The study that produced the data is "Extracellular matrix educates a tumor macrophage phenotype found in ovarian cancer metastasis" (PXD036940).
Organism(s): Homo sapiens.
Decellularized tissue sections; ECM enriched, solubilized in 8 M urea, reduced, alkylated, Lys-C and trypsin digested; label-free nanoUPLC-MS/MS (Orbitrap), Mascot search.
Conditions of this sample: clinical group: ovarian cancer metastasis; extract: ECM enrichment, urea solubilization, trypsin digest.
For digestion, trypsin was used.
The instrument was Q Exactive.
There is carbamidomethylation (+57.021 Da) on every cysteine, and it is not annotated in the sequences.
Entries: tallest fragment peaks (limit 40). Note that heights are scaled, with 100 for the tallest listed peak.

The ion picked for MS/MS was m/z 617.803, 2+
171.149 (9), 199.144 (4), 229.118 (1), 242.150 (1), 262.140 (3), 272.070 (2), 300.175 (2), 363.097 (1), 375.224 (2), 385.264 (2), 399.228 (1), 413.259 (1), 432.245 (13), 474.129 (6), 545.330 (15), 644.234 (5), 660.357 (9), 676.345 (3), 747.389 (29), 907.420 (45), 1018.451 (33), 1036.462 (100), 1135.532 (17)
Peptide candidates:
#1 VVQ(+0.98)CSDLGLDK [high, 99%]
Modifications: deamidation on Q3 | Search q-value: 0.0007 | Protein match: Decorin (DCN, P07585) | Residues: 64-74 | Organism: Homo sapiens | Observed mass: 1233.591 Da
Matched peaks: a2+ (171.15), b2+ (199.14), internal VQ(+0.98) (229.12), y2+ (262.14), internal CSD (363.10), y3+ (375.22), y4+ (432.25), y5+ (545.33), y6+ (660.36), y7+ (747.39), y8+ (907.42), y9-H2O+ (1018.45), y9+ (1036.46), y10+ (1135.53)